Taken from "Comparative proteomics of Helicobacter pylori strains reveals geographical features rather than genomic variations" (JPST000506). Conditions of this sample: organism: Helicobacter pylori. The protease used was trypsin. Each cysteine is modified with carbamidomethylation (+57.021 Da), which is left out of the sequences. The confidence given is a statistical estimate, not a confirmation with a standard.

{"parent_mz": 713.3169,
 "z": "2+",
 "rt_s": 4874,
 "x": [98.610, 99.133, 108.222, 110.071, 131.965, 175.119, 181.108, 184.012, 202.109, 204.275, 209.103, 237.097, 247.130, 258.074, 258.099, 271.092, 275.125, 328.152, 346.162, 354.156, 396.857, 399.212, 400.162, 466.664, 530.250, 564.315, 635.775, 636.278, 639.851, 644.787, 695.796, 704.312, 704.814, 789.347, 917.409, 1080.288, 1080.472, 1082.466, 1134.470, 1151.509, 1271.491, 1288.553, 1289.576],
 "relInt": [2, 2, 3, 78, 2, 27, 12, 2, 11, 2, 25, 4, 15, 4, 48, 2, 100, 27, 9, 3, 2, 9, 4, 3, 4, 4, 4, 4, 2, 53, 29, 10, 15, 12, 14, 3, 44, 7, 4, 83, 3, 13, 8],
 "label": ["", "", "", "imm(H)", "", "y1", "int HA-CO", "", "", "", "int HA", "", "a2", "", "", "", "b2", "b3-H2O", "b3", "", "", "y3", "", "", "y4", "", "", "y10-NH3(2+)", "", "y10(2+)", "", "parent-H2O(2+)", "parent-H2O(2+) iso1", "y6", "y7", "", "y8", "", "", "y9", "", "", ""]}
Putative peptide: HHAYQCVMSHR, near certain
Mods: only the fixed ones | Elemental formula: C59H88N22O16S2 | Precursor error: +0.2 ppm | Explained intensity: 76% | Cleavages seen: 8 of 10 | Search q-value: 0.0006 | From protein: Enolase (eno, P48285) | Protein's organism: Helicobacter pylori